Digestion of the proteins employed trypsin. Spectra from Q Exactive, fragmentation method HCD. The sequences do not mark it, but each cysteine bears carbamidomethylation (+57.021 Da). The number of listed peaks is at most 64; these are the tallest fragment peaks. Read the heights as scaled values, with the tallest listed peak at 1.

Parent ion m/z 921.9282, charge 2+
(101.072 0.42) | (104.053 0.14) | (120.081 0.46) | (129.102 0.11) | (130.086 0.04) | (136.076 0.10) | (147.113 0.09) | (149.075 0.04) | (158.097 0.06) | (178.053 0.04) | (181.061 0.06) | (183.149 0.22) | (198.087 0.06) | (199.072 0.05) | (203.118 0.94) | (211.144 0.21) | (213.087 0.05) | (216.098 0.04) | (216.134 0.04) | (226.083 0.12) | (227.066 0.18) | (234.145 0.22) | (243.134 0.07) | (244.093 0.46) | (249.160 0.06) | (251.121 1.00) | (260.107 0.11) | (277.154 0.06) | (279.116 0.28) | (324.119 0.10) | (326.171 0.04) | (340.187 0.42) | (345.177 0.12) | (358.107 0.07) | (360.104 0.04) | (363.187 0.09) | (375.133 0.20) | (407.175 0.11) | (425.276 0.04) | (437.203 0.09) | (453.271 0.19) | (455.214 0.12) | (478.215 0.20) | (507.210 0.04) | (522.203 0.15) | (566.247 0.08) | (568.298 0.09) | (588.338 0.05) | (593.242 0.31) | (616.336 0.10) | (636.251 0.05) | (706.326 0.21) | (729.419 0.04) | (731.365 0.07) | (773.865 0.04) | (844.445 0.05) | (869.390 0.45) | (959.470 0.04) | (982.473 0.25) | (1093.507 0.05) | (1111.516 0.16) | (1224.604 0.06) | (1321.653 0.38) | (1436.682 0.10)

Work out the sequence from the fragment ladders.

At charge 2+, a precursor m/z of 921.9282 gives a neutral mass of 1841.842 Da.

y ions, from the C-terminus, starting at water plus a proton (19.018):
y1 147.113: +128.095 = K
y2 234.145: +87.032 = S
y3 363.187: +129.042 = E
y4 478.215: +115.028 = D
y5 593.242: +115.027 = D
y6 706.326: +113.084 = L/I
y7 869.390: +163.064 = Y
y8 982.473: +113.083 = L/I
y9 1111.516: +129.043 = E
y10 1224.604: +113.088 = L/I
y11 1321.653: +97.049 = P
y12 1436.682: +115.029 = D
Remaining mass between the last y ion and MH+: 406.17 = a gap that this step does not resolve

The b series is read from the N-terminus and starts from a proton (1.007):
b2 279.116: +278.109 = possibly D + Y, or F + M (order not shown)
b3 407.175: +128.059 = Q
b4 522.203: +115.028 = D

From these steps alone: {278.109}QDPLELYLDDESK. Leu and Ile weigh the same, so both are written L.

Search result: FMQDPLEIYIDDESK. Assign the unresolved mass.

278.109 Da is FM, whose residues add up to 278.109.
Total: 1841.839 Da calculated, 1841.842 Da from the precursor.

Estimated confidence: high
Peak labels:
* 101.07 = imm. Q
* 104.05 = imm. M
* 120.08 = imm. F
* 129.10 = y1-H2O
* 130.09 = y1-NH3
* 136.08 = imm. Y
* 147.11 = y1
* 183.15 = PL-CO internal
* 211.14 = PL internal
* 213.09 = DP internal
* 216.10 = QD-CO internal
* 216.13 = y2-H2O
* 234.15 = y2
* 243.13 = LE internal
* 244.09 = QD internal
* 249.16 = IY-CO internal
* 251.12 = a2
* 260.11 = MQ internal
* 277.15 = IY internal
* 279.12 = b2
* 326.17 = DPL internal
* 340.19 = PLE internal
* 345.18 = y3-H2O
* 360.10 = DDE internal
* 363.19 = y3
* 375.13 = MQD internal
* 407.18 = b3
* 453.27 = PLEI internal
* 455.21 = DPLE internal
* 478.22 = y4
* 507.21 = YIDD internal
* 522.20 = b4
* 593.24 = y5
* 616.34 = PLEIY internal
* 706.33 = y6
* 729.42 = PLEIYI internal
* 773.87 = y13-H2O++
* 869.39 = y7
* 982.47 = y8
* 1093.51 = y9-H2O
* 1111.52 = y9
* 1224.60 = y10
* 1321.65 = y11
* 1436.68 = y12